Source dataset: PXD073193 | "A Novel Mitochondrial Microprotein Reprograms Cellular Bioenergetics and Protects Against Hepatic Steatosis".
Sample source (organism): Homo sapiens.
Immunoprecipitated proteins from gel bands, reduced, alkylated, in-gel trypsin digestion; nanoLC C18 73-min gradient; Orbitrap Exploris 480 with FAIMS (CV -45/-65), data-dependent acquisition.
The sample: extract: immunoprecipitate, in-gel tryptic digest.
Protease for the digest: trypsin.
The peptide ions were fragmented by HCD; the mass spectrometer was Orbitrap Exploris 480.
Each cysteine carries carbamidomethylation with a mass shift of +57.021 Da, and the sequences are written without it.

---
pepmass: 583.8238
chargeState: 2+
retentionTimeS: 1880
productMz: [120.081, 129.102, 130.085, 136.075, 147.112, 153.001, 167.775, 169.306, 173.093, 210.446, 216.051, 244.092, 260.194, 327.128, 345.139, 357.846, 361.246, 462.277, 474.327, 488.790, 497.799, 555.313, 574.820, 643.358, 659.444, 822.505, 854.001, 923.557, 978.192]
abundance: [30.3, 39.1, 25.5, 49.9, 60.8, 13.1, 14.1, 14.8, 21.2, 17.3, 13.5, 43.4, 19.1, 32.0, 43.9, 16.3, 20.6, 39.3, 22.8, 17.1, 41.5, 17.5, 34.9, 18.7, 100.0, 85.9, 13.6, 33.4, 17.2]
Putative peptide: GDATYGKLTLK [very strong]
Molecular formula: C52H87N13O17; Share of listed intensity explained: 82%; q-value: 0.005; Cleavage: one end was not made by the enzyme; Order not shown by the fragments: G6-K7
Fragment assignments: y1-18 = 129.10, y1-17 = 130.09, Y immonium = 136.08, y1 = 147.11, internal AT = 173.09, b3 = 244.09, y2 = 260.19, b4-18 = 327.13, b4 = 345.14, y3 = 361.25, y8^2 = 462.28, y4 = 474.33, y9-18^2 = 488.79, y9^2 = 497.80, y10^2 = 555.31, precursor-18^2 = 574.82, y6 = 659.44, y7 = 822.51, y8 = 923.56